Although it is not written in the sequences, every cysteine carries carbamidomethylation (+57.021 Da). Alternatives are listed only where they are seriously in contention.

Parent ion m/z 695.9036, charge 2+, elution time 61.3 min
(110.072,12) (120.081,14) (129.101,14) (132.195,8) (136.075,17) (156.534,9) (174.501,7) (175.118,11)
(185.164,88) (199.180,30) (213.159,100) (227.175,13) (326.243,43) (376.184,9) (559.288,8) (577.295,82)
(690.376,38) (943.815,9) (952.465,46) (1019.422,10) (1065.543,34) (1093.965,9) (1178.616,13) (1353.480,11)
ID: LVLLFDLPGFEK
Assignment confidence: fairly high, 90%
Modifications: none
Calculated monoisotopic mass: 1389.7908 Da
Error: +1.3 ppm
Cleavages seen: 5 of 11
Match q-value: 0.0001
From protein: Heat shock protein HSP29 (TGGT1_289600, A0A125YQI3)
Residues: 175-186
Species: Toxoplasma gondii
Ion assignments: 577.30 y5, 690.38 y6, 952.47 y8, 1065.54 y9, 1178.62 y10, 213.16 b2, 326.24 b3, 129.10 y1-H2O, 559.29 y5-H2O, 185.16 a2, 199.18 internal-LL-CO, 227.18 internal-LL, 376.18 internal-LFD, 120.08 immonium F

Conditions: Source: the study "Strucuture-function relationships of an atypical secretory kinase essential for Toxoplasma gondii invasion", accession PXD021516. Source species: Toxoplasma gondii GT1. Proteins were subjected to digestion with trypsin. The data come from Q Exactive Plus.